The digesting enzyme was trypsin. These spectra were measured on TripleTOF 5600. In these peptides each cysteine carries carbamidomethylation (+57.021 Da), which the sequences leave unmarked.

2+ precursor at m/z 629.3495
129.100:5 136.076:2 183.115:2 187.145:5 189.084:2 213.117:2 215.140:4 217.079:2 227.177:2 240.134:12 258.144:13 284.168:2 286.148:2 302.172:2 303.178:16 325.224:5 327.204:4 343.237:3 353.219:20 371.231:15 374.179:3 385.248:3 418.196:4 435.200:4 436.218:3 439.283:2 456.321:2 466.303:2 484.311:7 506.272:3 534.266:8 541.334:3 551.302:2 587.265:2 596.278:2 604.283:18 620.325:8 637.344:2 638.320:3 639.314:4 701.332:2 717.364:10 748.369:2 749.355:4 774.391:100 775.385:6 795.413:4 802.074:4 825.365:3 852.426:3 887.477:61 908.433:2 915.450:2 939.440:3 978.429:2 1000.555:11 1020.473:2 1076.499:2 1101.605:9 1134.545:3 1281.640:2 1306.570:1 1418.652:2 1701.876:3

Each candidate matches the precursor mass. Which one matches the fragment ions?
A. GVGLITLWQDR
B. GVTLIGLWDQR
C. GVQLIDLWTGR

The answer is B.

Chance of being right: 99%
Assigned peaks:
  129.10 a2
  187.15 int TL-28
  215.14 int TL
  227.18 int LI
  240.13 b3-18
  258.14 b3
  286.15 y2-17
  303.18 y2
  353.22 b4-18
  371.23 b4
  418.20 y3
  456.32 a5
  466.30 b5-18
  484.31 b5
  541.33 b6
  551.30 y9^2
  587.27 y4-17
  604.28 y4
  717.36 y5
  774.39 y6
  887.48 y7
  1000.56 y8
  1101.61 y9